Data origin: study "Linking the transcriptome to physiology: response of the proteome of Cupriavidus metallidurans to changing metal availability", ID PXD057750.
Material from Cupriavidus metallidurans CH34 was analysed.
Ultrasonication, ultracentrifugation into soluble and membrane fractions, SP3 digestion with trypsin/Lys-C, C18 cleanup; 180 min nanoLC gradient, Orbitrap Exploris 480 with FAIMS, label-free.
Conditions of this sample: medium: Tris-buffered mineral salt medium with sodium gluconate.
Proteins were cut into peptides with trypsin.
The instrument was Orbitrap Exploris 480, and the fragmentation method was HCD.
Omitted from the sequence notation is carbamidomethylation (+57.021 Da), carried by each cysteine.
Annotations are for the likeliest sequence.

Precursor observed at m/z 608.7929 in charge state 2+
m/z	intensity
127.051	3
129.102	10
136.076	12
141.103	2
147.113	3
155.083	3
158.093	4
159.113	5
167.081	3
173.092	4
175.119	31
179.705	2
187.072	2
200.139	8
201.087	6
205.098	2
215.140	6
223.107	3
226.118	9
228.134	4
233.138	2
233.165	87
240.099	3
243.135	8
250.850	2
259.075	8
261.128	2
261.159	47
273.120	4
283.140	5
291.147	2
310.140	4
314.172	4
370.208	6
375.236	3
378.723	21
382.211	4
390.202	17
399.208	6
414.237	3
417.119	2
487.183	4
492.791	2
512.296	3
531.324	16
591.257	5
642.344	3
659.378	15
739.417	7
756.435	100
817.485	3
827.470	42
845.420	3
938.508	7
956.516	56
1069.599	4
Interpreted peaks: 175.119 is y1 +R | 399.208 is y3 +SH | 512.296 is y4 +L | 845.420 is y7 +DAF | 259.075 is b2 +(pyro)-QM(ox) | 487.183 is b4 +LD | 158.093 is y1-NH3 | 642.344 is y5-NH3
Possible peptides:
1. (pyro)-QM(ox)LDAFLSHR [strong, 90%]
Modifications: cyclisation to pyroglutamate on the N-terminus and oxidation on M2
Formula: C53H81N15O16S
Monoisotopic mass: 1215.5706 Da
Precursor mass error: +0.5 ppm
Cleavages seen: 6 of 9
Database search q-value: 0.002
Organism: Cupriavidus metallidurans
Stretches of unproven order: Q1-M2, A5-F6, S8-H9